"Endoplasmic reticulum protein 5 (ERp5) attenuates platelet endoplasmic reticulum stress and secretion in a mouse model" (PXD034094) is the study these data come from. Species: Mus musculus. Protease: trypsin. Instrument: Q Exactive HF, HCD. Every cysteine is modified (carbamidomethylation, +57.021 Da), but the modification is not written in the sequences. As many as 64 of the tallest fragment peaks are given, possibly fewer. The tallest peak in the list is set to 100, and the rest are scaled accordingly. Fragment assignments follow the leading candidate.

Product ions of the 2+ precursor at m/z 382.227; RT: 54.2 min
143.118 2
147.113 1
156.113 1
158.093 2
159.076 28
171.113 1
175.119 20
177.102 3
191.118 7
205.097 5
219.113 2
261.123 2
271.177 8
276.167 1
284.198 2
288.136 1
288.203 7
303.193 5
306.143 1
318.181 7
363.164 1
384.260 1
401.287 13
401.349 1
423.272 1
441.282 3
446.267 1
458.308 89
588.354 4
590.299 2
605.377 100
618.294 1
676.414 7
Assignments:
y1 +R: 175.119
y2 +L: 288.203
y3 +L: 401.287
y4 +G: 458.308
y5 +F: 605.377
y5²⁺: 303.193
y6 +A: 676.414
b2 +SA: 159.076
b3 +F: 306.143
b4 +G: 363.164
y1-NH3: 158.093
y2-NH3: 271.177
y3-NH3: 384.260
y4-NH3: 441.282
y5-NH3: 588.354
b3-H2O: 288.136
int(GL-CO): 143.118
int(GL): 171.113
int(FG-CO): 177.102
int(AF-CO): 191.118
int(FG): 205.097
int(AF): 219.113
int(GLL): 284.198
int(FGL): 318.181
Leading candidate: SAFGLLR
Chance of being right: 99%
Modified residues: none
Chemical formula: C35H58N10O9
Bonds covered: 6 of 6
Protein: Serotransferrin (Tf, Q921I1)
Measured neutral mass: 762.439 Da
Specificity: one end was not made by the enzyme